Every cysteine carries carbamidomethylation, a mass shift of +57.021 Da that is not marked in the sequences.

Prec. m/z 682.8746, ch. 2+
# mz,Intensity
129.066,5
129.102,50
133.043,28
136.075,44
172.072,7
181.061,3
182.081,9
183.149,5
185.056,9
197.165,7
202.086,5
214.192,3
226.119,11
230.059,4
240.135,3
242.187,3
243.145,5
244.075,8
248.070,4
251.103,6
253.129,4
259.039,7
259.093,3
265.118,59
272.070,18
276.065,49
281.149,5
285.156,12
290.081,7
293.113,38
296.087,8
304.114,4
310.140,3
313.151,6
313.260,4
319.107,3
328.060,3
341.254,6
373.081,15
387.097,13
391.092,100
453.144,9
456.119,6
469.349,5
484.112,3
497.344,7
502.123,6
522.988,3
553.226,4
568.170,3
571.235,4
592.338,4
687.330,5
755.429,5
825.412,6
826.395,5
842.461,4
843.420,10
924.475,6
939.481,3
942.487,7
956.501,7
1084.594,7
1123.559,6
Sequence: KIVGVEESNKVY (prob. 99%)
Precursor mass error: -0.1 ppm; Explained intensity: 17%; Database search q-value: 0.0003; Protein: RNA polymerase-associated protein RTF1 homolog (rtfo-1, G5EBY0); Species: Caenorhabditis elegans; Neutral mass: 1363.735 Da
Peak identities: 136.08 (Imm-Y), 182.08 (y1), 214.19 (a2), 242.19 (b2), 281.15 (y2), 313.26 (a3), 341.25 (b3), 469.35 (a5), 497.34 (b5), 592.34 (b11++), 755.43 (b7), 842.46 (b8), 939.48 (b9-NH3), 956.50 (b9), 1084.59 (b10), 1123.56 (y10)

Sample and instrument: Sample species: Caenorhabditis elegans. Recorded for this sample: strain: syp-4::ha(ie29); gfp::cosa-1(meIs8); genotype: HA-tagged SYP-4, GFP-tagged COSA-1; material: meiotic nuclei from germline; time: young adult (48 hours after L1); medium: peptone-enriched nematode growth medium with E. coli OP50; treatment: bait: anti-HA antibody (SYP-4::HA); extract: anti-HA immunoprecipitation, in-gel digestion. The protein sample was treated with chymotrypsin for digestion.